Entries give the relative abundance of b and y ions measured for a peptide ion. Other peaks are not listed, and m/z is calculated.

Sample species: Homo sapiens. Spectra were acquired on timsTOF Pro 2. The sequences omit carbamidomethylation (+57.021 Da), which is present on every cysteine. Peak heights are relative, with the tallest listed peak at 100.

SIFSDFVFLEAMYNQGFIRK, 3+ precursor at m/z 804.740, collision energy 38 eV
303.214	100.0 y2
620.388	73.1 y5
348.192	66.7 b3
1106.548	66.7 y18²⁺
808.916	62.8 y13²⁺
1227.630	61.5 y10
1025.553	56.4 y8
748.446	53.9 y6
1356.673	44.9 y11
697.319	41.0 b6
1033.014	39.7 y17²⁺
1616.825	37.2 y13
614.319	33.3 y10²⁺
858.451	29.5 y14²⁺
862.489	29.5 y7
989.498	12.8 y16²⁺

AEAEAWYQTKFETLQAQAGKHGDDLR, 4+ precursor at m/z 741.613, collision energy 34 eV
518.257	100.0 y4
648.326	60.9 y12²⁺
998.476	57.4 b17²⁺
712.337	53.0 y6
897.454	47.8 y8
1153.580	47.8 y20²⁺
356.672	46.9 y6²⁺
819.913	46.9 y15²⁺
1178.548	46.1 b10
1072.048	42.6 y19²⁺
589.777	40.9 b10²⁺
704.868	40.0 y13²⁺
840.432	39.1 y7
584.297	34.8 y11²⁺
1246.620	32.2 y21²⁺
288.203	28.7 y2
755.392	28.7 y14²⁺
401.167	27.0 b4
893.448	24.4 y16²⁺
575.278	23.5 y5
1008.019	23.5 y18²⁺
484.749	21.7 y9²⁺
1282.138	20.9 y22²⁺
472.204	20.0 b5
1167.587	20.0 y11
449.230	19.1 y8²⁺
201.087	18.3 b2
1509.777	10.4 y14
272.124	9.6 b3
821.346	9.6 b7
1096.549	9.6 y10
403.230	8.7 y3
658.283	8.7 b6
934.447	8.7 b16²⁺
968.491	8.7 y9
1295.645	8.7 y12

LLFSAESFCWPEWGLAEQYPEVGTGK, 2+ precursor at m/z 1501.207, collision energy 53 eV
362.203	100.0 y4
687.367	50.0 y7
1241.566	44.7 b10
461.276	39.3 b4
1348.674	21.4 y13
850.430	17.9 y8
1653.741	17.9 b13

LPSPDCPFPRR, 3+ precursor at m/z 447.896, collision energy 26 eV
522.756	100.0 y8²⁺
416.716	37.6 y6²⁺
336.701	28.2 y5²⁺
566.272	28.2 y9²⁺
331.220	21.8 y2
298.176	20.3 b3
947.452	19.3 y7
1044.504	15.3 y8
474.229	13.9 y7²⁺
614.798	12.4 y10²⁺
672.394	5.4 y5

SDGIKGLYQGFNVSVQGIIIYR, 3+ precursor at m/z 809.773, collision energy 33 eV
783.402	100.0 b15²⁺
640.817	97.2 b12²⁺
510.261	87.3 b10²⁺
1280.627	83.1 b12
524.811	80.3 y9²⁺
574.345	76.1 y10²⁺
558.288	71.8 b6
431.761	69.0 y7²⁺
671.372	66.2 b7
733.867	64.8 b14²⁺
734.456	59.1 y6
1261.726	57.8 y11
690.351	56.3 b13²⁺
862.515	52.1 y7
677.434	50.7 y5
1147.683	50.7 y10
451.266	43.7 y3
338.182	42.3 y2
373.172	36.6 b4
1048.615	32.4 y9
962.494	31.0 b9
1466.727	31.0 b14
481.751	29.6 b9²⁺
564.350	19.7 y4
1465.816	18.3 y13
834.436	15.5 b8
961.583	15.5 y8
1019.516	15.5 b10
1379.695	15.5 b13
481.295	14.1 y8²⁺
583.796	14.1 b11²⁺
631.367	14.1 y11²⁺